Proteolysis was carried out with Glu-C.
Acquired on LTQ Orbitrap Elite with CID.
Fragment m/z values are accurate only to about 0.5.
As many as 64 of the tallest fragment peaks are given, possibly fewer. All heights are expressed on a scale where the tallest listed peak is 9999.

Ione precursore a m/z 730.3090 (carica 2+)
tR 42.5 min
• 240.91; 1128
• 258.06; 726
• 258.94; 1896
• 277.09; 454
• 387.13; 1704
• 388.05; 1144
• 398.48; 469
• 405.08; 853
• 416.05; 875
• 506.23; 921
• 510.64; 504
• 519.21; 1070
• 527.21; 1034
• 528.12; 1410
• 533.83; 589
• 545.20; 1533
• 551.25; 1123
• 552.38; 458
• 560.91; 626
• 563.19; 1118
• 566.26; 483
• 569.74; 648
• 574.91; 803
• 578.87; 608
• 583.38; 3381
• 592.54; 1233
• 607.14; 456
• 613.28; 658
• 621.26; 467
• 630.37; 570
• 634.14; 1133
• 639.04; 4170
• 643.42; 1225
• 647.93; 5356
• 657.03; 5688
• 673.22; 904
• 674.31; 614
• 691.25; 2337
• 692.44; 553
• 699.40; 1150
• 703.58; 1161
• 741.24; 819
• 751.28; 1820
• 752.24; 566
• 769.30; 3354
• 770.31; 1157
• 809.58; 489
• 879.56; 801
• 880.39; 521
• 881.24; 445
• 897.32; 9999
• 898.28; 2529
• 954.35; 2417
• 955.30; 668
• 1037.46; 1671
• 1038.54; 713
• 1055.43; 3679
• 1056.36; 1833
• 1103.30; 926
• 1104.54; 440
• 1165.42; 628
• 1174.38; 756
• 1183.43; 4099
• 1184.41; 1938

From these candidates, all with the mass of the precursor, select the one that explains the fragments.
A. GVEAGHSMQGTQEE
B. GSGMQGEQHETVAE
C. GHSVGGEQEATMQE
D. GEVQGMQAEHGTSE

Select A (GVEAGHSMQGTQEE). b and y ion matches: 16 for A, 2 for B, 7 for C and 5 for D.

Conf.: 99%
What each peak is: 897.32 = b9; 657.03 = b13^2; 1183.43 = b12; 1055.43 = b11; 769.30 = b8; 898.28 = b9+i; 954.35 = b10; 691.25 = y6; 1184.41 = b12+i; 1056.36 = b11+i; 751.28 = b8-18; 387.13 = y3-18; 1037.46 = b11-18; 545.20 = y5-18; 643.42 = y12-18^2; 770.31 = b8+i; 551.25 = b6; 563.19 = y5; 1103.30 = y10; 506.23 = y4; 673.22 = y6-18; 405.08 = y3; 1174.38 = y11; 258.06 = a3; 1038.54 = b11-18+i; 955.30 = b10+i; 1165.42 = b12-18; 752.24 = b8-18+i; 692.44 = y6+i; 621.26 = b7-17; 277.09 = y2